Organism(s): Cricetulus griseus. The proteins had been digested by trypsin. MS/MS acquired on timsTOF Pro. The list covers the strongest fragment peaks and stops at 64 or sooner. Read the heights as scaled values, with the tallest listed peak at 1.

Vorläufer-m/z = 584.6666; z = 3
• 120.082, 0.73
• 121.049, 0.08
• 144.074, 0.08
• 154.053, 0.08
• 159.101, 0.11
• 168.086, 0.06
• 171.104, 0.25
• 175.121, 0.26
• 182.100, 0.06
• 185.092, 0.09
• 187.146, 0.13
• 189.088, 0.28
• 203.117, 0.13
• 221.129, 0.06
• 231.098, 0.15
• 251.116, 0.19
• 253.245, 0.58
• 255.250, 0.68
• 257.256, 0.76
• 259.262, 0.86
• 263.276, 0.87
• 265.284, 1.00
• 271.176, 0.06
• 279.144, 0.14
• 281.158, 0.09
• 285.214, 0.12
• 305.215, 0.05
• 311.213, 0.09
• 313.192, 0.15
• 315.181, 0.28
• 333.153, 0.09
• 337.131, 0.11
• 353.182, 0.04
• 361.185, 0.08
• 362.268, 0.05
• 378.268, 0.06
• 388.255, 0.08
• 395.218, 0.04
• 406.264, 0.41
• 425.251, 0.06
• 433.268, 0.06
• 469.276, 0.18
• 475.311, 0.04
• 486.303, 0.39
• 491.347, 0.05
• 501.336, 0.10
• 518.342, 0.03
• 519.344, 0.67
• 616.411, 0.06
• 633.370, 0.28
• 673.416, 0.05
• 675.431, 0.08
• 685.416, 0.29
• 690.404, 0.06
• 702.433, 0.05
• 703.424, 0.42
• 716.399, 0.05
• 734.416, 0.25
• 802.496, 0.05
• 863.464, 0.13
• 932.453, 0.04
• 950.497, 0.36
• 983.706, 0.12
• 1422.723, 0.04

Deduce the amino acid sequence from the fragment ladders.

Charge 3+ and m/z 584.6666 put the neutral mass of the precursor at 1750.978 Da.

y series, read from the C-terminus, starting from water plus a proton (19.018):
y1 175.121: +156.103 = R
y(n) 486.303: +311.182 = a stretch of undetermined residues
y(n) 633.370: +147.067 = F
y(n) 734.416: +101.046 = T
y(n) 863.464: +129.048 = E
y(n) 950.497: +87.033 = S
What is left from the last y ion to MH+: 801.49 = a stretch of undetermined residues

b ions in order from the N-terminus, measured from a proton (1.007):
b1 406.264: +405.257 = T with the terminal +304.21
b2 519.344: +113.080 = L/I
b3 616.411: +97.067 = P
b4 703.424: +87.013 = S
b5 802.496: +99.072 = V

Result: (+304.21)-TLPSVSETF[311.182 Da]R, incomplete where a mass is shown. Leu and Ile weigh the same, so both are written L.

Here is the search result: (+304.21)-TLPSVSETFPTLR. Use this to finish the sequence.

311.182: PTL, 311.185 by calculation
The whole peptide comes to 1750.979 Da, against 1750.978 measured.

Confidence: 99%
Ion assignments:
120.08	Imm-F
175.12	y1
271.18	y2-NH3
305.22	intact tag
378.27	a1
406.26	b1
469.28	y4-NH3
486.30	y4
491.35	a2
501.34	b2-H2O
519.34	b2
616.41	b3
633.37	y5
675.43	a4
685.42	b4-H2O
703.42	b4
716.40	y6-H2O
734.42	y6
802.50	b5
863.46	y7
950.50	y8